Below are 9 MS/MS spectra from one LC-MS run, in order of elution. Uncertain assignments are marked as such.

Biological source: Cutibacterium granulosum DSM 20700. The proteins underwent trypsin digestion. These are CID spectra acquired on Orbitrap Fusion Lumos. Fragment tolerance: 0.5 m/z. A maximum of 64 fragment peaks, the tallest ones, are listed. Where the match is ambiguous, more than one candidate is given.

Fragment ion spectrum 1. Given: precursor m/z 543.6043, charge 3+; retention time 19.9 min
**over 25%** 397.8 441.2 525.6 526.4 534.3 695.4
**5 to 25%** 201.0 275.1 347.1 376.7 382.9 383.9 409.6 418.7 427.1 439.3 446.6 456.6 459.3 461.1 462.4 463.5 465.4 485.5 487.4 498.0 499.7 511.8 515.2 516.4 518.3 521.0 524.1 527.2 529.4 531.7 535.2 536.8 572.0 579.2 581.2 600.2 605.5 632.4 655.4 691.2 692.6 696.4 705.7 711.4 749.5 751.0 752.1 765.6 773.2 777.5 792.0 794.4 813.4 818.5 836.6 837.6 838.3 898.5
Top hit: none found

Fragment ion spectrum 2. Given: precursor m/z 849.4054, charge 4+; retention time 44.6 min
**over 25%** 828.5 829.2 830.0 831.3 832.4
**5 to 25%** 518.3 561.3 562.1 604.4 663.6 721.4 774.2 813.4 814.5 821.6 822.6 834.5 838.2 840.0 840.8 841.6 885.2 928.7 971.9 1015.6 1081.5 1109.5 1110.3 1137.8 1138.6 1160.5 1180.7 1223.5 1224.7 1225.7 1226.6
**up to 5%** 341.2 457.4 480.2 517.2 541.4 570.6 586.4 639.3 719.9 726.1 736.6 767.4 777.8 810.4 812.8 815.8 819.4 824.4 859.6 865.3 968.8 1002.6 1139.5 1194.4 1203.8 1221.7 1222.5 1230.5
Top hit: unknown

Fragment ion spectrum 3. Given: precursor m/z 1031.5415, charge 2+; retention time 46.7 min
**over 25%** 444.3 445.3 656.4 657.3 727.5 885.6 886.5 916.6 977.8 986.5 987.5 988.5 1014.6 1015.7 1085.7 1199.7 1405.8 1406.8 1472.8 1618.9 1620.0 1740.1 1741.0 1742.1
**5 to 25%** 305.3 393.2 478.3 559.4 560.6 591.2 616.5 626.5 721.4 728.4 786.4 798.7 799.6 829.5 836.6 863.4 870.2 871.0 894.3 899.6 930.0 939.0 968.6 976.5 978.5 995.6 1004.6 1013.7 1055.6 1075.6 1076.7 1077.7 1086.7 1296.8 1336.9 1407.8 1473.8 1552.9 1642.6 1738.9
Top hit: unknown

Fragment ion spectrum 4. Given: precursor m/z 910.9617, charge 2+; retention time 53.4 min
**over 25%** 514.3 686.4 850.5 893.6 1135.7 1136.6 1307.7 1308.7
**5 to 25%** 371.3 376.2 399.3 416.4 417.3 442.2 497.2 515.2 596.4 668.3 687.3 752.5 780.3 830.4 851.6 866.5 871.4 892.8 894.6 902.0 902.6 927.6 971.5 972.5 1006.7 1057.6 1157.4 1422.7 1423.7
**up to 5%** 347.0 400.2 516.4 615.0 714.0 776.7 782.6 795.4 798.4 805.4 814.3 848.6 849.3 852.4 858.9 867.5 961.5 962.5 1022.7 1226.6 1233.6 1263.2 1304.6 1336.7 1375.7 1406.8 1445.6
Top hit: not identified

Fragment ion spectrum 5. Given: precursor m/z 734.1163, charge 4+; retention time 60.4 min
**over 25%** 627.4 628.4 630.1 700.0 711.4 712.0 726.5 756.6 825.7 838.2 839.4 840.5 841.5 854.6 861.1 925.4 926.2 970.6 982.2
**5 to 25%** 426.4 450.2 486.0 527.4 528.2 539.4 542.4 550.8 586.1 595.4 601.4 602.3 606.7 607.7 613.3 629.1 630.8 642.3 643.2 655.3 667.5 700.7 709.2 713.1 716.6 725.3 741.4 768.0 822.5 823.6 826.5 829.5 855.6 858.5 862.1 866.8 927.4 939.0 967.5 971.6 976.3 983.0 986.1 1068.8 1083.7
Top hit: none found

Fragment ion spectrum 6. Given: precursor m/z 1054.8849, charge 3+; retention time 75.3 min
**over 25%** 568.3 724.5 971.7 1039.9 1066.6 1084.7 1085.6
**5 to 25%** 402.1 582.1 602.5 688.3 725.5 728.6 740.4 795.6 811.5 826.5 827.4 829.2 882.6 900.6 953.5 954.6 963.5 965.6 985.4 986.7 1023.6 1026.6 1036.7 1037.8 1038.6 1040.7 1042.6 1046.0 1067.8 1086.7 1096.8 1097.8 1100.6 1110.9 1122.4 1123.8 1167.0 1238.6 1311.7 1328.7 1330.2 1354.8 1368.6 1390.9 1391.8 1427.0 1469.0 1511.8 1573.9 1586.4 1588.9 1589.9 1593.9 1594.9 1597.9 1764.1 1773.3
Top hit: not identified

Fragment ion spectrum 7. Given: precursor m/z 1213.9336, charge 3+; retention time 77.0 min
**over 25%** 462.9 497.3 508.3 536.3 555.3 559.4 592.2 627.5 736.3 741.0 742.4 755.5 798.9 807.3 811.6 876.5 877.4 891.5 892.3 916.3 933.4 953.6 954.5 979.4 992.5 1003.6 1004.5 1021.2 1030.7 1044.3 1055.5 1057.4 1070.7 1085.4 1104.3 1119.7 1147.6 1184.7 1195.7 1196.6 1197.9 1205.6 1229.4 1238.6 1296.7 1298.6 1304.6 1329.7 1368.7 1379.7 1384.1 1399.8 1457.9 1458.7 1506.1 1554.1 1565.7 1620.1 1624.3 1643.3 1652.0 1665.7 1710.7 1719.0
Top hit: no peptide assigned

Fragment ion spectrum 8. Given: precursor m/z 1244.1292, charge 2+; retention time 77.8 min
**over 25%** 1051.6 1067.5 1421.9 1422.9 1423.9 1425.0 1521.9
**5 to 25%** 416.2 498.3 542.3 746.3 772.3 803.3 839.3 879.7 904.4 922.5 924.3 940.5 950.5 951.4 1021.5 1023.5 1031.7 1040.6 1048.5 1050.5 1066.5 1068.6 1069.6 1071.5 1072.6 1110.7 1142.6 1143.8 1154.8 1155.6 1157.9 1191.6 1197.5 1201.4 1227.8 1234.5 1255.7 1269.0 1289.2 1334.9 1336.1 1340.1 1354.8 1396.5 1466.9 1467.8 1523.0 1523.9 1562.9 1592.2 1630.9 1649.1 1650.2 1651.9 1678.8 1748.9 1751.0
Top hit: DYNC[+57.0215]SVVEVPAVDVPQAVVDALK
Estimated probability: 70%
Ion assignments: y9-18 922.5, y9 940.5, b8-17 950.5, b9-18 1048.5, b9 1066.5, y11 1154.8, b11 1234.5, y14 1421.9, y17 1748.9

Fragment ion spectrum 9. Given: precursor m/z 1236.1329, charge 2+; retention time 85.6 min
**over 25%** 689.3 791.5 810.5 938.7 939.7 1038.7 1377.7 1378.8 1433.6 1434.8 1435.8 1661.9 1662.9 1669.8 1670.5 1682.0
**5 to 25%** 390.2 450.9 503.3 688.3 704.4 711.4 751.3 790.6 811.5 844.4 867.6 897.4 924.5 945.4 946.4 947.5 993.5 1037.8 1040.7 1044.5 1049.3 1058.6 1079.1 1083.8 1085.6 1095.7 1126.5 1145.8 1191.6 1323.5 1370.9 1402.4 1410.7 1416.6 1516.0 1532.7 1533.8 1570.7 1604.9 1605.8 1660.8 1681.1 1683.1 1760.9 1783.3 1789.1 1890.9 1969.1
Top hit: no confident match